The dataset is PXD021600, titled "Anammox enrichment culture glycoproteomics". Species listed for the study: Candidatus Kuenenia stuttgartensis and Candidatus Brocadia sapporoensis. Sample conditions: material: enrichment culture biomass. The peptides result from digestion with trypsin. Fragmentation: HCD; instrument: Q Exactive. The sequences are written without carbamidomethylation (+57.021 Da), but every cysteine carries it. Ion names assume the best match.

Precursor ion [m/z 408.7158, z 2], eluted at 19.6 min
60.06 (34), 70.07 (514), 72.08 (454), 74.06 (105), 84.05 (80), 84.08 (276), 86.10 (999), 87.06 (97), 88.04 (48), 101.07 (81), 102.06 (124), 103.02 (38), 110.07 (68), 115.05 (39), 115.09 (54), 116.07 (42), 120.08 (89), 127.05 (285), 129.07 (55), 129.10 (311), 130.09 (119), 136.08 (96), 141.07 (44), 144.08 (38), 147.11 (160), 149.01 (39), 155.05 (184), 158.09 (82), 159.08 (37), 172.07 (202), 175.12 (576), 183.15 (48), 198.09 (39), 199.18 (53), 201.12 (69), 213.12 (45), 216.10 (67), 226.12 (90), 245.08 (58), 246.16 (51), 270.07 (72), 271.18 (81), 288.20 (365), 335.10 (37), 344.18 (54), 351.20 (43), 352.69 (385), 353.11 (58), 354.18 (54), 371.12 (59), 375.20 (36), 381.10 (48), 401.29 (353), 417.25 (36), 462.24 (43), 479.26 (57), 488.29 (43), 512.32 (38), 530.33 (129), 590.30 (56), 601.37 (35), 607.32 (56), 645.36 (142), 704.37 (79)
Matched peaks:
84.05 → Imm-E-H2O
86.10 → Imm-L/I
87.06 → Imm-N
88.04 → Imm-D
102.06 → Imm-E
144.08 → a2
155.05 → b2-NH3
158.09 → y1-NH3
172.07 → b2
175.12 → y1
270.07 → b3-NH3
271.18 → y2-NH3
288.20 → y2
401.29 → y3
512.32 → y4-H2O
530.33 → y4
645.36 → y5
Candidate sequences:
- GNDELLR | very high
Modifications: none
Theoretical neutral mass: 815.4137 Da
Error: +4.1 ppm
Backbone bonds with an ion: 5 of 6
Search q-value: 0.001
Measured neutral mass: 815.417 Da
Residues whose order the peaks leave open: G1-N2